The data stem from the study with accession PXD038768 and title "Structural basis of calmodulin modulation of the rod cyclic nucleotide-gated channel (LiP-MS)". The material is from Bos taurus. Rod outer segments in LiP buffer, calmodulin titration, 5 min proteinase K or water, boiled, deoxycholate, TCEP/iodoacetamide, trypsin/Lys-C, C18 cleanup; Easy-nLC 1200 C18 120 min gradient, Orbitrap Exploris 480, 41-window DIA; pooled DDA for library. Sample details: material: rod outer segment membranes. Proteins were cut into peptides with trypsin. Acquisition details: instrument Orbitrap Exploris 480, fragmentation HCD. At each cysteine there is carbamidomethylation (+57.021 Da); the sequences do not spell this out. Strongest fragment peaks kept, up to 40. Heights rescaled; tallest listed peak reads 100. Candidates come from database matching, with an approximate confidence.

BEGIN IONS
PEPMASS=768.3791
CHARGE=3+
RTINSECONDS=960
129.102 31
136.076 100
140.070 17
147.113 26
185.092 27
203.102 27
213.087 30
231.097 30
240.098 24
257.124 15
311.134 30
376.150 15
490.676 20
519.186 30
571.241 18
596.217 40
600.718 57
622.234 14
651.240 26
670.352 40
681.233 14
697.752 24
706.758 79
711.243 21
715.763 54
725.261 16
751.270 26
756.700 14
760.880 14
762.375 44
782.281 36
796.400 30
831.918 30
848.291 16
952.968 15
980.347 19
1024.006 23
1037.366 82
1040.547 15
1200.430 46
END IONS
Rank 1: QQAANQAAAGSQHGGKQPGGGPASK
Assignment confidence: 0.90
Other candidates: -
PTMs: none | Monoisotopic mass: 2302.1163 Da | Error: -0.3 ppm | Organism: Bos taurus | Observed mass: 2302.115 Da | Order not shown by the fragments: N5-Q6, A9-H13, G14-Q17, P18-S24
Explained peaks: 129.102 [y1-H2O+], 147.113 [y1+], 240.098 [b2-NH3+], 257.124 [b2+], 311.134 [b3-NH3+], 670.352 [y8+], 760.880 [y17++], 762.375 [parent-H2O+++], 796.400 [y18++], 831.918 [y19++], 952.968 [y21++], 1024.006 [y23++], 1040.547 [y12+]